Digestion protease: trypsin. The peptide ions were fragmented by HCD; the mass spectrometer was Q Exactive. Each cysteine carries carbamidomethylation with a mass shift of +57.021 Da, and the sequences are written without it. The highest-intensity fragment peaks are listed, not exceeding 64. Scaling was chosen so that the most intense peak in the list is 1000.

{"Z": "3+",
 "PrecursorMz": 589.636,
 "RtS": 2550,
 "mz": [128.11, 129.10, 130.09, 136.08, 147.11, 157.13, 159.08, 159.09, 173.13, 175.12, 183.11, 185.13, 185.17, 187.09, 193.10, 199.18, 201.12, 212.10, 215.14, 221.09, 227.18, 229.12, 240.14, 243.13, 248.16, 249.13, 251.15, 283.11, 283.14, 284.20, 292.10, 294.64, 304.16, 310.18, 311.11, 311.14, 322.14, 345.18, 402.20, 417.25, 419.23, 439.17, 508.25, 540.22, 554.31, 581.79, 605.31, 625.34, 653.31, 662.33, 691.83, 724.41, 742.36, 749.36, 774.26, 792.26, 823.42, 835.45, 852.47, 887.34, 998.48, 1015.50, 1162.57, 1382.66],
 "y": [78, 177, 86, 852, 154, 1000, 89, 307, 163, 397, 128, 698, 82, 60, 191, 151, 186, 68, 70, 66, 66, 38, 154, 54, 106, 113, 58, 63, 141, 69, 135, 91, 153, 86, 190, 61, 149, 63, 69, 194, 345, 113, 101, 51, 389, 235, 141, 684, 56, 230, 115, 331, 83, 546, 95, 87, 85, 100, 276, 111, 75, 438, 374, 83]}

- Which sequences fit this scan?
  ALVTGYFM[+31.9898]QVAHLER (90%)

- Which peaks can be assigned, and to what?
  175.12 y1+ | 304.16 y2+ | 417.25 y3+ | 554.31 y4+ | 625.34 y5+ | 724.41 y6+ | 852.47 y7+ | 1015.50 y8+ | 508.25 y8++ | 1162.57 y9+ | 581.79 y9++ | 1382.66 y11+ | 691.83 y11++ | 742.36 y12++ | 185.13 b2+ | 284.20 b3+ | 835.45 y7-NH3+ | 998.48 y8-NH3+ | 157.13 a2+ | 159.08 internal-TG | 173.13 internal-VT-CO | 183.11 internal-VT-H2O | 193.10 internal-GY-CO | 201.12 internal-VT | 215.14 internal-LE-CO | 221.09 internal-GY | 243.13 internal-LE | 251.15 internal-HL | 283.11 internal-FM[+31.9898]-CO | 283.14 internal-YF-CO | 292.10 internal-M[+31.9898]Q | 311.11 internal-FM[+31.9898] | 311.14 internal-YF | 322.14 internal-TGY | 439.17 internal-FM[+31.9898]Q | 136.08 Imm-Y

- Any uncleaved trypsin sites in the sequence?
  No.

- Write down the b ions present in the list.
  b2 and b3.

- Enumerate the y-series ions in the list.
  y1, y2, y3, y4, y5, y6, y7, y8, y9, y11 and y12.

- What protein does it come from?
  ATP-dependent RNA helicase DHX15 (DHX15, O43143), residues 692 to 706.